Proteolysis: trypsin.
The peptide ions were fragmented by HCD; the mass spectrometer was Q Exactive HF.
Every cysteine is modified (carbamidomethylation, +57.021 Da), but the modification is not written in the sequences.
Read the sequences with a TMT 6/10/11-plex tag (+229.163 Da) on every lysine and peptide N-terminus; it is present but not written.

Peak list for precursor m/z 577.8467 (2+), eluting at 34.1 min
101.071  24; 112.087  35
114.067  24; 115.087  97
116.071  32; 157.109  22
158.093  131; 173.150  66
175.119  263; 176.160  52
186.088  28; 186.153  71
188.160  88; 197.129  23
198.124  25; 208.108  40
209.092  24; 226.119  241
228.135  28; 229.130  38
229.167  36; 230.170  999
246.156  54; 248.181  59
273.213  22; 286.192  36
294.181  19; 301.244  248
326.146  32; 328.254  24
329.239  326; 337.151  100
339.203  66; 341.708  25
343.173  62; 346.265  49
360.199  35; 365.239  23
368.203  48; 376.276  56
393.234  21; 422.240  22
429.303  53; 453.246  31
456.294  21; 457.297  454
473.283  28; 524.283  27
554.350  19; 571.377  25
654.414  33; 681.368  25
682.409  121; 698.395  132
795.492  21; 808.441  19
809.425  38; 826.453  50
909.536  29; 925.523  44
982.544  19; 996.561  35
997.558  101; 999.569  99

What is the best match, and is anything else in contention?
1. VQPQINAR (99%)

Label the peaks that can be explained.
intact tag 230.170; b2 457.297; b1 329.239; y1 175.119; a1 301.244; int(QP) 226.119; y6 698.395; y1-NH3 158.093; b4 682.409; int(PQI) 339.203; y3-NH3 343.173; y2 246.156; a2 429.303; y7 826.453; y2-NH3 229.130; y7-NH3 809.425; y3 360.199; imm. R-NH3 112.087; a4 654.414; int(PQIN) 453.246; b6 909.536; int(IN) 228.135; int(NA) 186.088; y4 473.283; int(PQINA) 524.283; y6-NH3 681.368; int(QP-CO) 198.124; imm. Q 101.071; y1-H2O 157.109; b5 795.492; b3 554.350

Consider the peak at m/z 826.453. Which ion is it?
It is y7 at m/z 826.453: the last 7 residues (QPQINAR), charge 1+.